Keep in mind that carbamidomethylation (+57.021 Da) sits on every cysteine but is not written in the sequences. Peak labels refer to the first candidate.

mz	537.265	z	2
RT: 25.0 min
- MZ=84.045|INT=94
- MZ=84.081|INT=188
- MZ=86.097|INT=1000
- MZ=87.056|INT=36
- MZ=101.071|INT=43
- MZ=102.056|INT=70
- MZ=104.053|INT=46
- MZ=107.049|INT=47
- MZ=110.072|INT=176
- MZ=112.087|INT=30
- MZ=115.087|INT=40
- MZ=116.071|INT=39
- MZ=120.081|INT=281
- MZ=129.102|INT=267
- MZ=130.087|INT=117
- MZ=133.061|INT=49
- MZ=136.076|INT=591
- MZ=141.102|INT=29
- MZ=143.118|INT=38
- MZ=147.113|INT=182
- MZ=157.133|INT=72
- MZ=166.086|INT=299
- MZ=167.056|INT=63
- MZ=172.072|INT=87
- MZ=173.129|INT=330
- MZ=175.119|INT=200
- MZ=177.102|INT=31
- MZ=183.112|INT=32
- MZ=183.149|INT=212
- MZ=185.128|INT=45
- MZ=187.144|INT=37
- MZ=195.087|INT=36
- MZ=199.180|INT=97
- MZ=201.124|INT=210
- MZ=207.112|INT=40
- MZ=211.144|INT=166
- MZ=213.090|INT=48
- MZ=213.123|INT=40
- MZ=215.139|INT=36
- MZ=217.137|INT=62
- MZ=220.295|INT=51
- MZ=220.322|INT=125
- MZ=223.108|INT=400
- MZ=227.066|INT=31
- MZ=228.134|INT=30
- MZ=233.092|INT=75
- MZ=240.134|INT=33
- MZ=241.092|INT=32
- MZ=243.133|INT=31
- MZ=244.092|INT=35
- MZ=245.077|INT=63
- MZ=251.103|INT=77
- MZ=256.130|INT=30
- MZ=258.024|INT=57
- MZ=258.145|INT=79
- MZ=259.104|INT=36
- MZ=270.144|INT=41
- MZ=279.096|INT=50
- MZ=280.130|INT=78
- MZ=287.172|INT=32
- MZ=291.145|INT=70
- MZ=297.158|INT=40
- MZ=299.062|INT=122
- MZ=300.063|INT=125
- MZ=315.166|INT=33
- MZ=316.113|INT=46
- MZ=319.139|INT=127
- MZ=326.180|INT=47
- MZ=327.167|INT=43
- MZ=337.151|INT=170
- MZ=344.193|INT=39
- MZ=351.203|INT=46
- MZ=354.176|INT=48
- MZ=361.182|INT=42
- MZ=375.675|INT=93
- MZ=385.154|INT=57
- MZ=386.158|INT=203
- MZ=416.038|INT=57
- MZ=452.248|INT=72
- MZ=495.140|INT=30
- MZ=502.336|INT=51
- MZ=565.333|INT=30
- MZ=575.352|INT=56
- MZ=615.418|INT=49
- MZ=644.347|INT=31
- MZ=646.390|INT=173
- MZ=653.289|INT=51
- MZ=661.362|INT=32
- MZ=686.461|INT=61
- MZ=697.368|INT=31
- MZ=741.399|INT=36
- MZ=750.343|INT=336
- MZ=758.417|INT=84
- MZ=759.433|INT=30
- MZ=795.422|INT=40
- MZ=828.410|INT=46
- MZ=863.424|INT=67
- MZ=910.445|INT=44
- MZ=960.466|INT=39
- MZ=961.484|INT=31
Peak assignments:
y1 +K	147.113
y3 +GF	351.203
y4 +T	452.248
y5 +L	565.333
y7 +ET	795.422
y8 +D	910.445
b2 +YD	279.096
y1-H2O	129.102
y1-NH3	130.087
a2	251.103
imm. E-H2O	84.045
imm. K-NH3	84.081
imm. L/I	86.097
imm. E	102.056
imm. F	120.081
imm. Y	136.076
Ranked matches:
- YDETLTGFK (confidence 0.90)
Mods: none | Calculated mass: 1072.5077 Da | Share of listed intensity explained: 32% | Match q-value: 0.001 | Source protein: Phosphoglucomutase, putative (PF3D7_1012500, Q8IJS0) | Species: Plasmodium falciparum | Observed mass: 1072.515 Da

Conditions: Organism(s): Plasmodium falciparum D10. Experimental condition: strain: D10; material: asexual erythrocytic stage parasites (saponin-isolated); treatment: anti-HA immunoprecipitation; medium: RPMI1640-albumax in human erythrocytes; time: asynchronous culture; extract: anti-HA immunoprecipitate, in-gel trypsin digest. For digestion, trypsin was used. Fragment spectra were generated by HCD and measured on Q Exactive HF.